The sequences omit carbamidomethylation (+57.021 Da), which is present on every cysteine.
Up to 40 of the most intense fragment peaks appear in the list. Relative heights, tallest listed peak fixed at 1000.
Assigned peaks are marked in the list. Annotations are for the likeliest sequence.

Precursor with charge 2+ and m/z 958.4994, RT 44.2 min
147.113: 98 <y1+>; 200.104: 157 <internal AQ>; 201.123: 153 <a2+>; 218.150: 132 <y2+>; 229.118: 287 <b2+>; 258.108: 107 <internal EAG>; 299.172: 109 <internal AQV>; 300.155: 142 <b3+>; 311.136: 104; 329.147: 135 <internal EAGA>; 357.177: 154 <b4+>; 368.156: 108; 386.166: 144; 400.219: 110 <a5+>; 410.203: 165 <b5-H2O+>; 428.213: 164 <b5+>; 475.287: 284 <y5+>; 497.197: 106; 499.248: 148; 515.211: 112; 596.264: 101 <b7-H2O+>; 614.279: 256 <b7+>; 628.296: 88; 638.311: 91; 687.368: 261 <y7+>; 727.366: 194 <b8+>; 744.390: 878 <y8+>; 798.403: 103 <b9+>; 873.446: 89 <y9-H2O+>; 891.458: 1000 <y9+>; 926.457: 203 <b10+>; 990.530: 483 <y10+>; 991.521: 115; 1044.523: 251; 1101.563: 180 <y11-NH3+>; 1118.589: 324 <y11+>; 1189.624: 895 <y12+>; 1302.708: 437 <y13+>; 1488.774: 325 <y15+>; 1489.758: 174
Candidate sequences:
* VEAGAGEIAQVFGPDGSIAK, very high
Molecular formula: C84H134N22O29; Calculated mass: 1914.9687 Da; Matched intensity: 85%; Bonds covered: 14 of 19; Residues the ladder does not order: V1-E2, G6-E7, P14-D15, G16-I18

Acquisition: Source organism: Burkholderia sp. H5.7(2011). Recorded for this sample: strain: SRS-46; genome: SAMN08567954; material: cells; treatment: untreated (no uranium); dose: 0 µM uranium; time: 1 day; medium: 4 M medium with 0.04% yeast extract. Digestion: trypsin. Instrument used: Q Exactive.